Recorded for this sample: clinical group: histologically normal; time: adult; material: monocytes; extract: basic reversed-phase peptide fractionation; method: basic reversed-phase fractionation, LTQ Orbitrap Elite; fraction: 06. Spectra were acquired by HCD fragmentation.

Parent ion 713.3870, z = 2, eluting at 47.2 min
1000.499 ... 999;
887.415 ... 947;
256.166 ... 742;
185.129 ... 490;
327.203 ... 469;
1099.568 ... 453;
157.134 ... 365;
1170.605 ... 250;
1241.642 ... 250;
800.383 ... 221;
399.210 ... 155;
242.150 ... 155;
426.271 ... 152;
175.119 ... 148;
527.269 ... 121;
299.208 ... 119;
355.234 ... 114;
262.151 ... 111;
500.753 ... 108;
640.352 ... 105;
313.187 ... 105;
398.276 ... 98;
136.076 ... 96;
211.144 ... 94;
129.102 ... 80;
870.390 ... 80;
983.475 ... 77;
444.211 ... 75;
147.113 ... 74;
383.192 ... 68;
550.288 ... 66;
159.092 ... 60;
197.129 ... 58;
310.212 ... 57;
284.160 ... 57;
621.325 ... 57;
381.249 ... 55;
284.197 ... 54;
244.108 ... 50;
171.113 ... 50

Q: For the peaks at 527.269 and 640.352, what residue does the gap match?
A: A gap of 113.083 fits leucine or isoleucine (L/I), residue mass 113.084.

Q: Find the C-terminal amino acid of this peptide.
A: Arginine (R)

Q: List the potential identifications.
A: ALAAVLSC(cam)LQHSR
Chance of being right: 99%

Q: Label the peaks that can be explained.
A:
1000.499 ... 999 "y8";
887.415 ... 947 "y7";
256.166 ... 742 "b3";
185.129 ... 490 "b2";
327.203 ... 469 "b4";
1099.568 ... 453 "y9";
157.134 ... 365 "a2";
1170.605 ... 250 "y10";
1241.642 ... 250 "y11";
800.383 ... 221 "y6";
399.210 ... 155 "y3";
242.150 ... 155 "int. LQ";
426.271 ... 152 "b5";
175.119 ... 148 "y1";
527.269 ... 121 "y4";
299.208 ... 119 "a4";
355.234 ... 114 "int. LAAV";
262.151 ... 111 "y2";
500.753 ... 108 "y8^2+";
640.352 ... 105 "y5";
313.187 ... 105 "n/a";
398.276 ... 98 "a5";
136.076 ... 96 "n/a";
211.144 ... 94 "n/a";
129.102 ... 80 "n/a";
870.390 ... 80 "y7-NH3";
983.475 ... 77 "y8-NH3";
444.211 ... 75 "y7^2+";
147.113 ... 74 "n/a";
383.192 ... 68 "n/a";
550.288 ... 66 "y9^2+";
159.092 ... 60 "n/a";
197.129 ... 58 "n/a";
310.212 ... 57 "n/a";
284.160 ... 57 "n/a";
621.325 ... 57 "y11^2+";
381.249 ... 55 "n/a";
284.197 ... 54 "int. AVL";
244.108 ... 50 "n/a";
171.113 ... 50 "int. AV"

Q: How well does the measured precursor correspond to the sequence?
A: The error is +2.5 ppm, given a calculated m/z of 713.3852.